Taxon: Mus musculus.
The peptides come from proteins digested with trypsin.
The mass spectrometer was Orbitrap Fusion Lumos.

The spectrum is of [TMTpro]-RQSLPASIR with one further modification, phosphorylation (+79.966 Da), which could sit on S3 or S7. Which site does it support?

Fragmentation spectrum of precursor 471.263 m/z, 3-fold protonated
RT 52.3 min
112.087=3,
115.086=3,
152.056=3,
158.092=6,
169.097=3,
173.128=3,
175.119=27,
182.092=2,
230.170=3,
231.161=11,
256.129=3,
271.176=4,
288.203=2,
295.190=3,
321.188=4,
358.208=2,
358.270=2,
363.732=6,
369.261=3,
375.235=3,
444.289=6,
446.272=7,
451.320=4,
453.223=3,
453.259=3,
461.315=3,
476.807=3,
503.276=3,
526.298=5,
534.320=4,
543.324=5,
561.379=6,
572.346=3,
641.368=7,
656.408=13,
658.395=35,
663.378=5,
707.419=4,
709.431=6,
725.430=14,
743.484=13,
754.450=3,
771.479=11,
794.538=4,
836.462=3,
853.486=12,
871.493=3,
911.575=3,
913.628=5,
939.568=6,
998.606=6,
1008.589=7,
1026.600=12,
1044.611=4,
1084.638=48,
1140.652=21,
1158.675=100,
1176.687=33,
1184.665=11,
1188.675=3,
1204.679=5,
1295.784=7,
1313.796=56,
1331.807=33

The fragment evidence, y4 at 446.272, y5 at 543.324 and y6 at 656.408, agrees with S3 but not with S7. [TMTpro]-RQS[Phospho]LPASIR, with S3 as the site.

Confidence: confident, 99%
Ion assignments:
immonium R-NH3: 112.087
y1-NH3: 158.092
y1: 175.119
b1^2: 231.161
internal PAS: 256.129
y2-NH3: 271.176
y2: 288.203
b2^2: 295.190
y3-NH3: 358.208
y3: 375.235
y4: 446.272
b1: 461.315
y5-NH3: 526.298
y5: 543.324
a2: 561.379
b2-NH3: 572.346
y6: 656.408
b3-H3PO4: 658.395
y7-H3PO4: 725.430
b4-H3PO4: 771.479
y8-H3PO4: 853.486
b6-H3PO4: 939.568
b7-H3PO4: 1026.600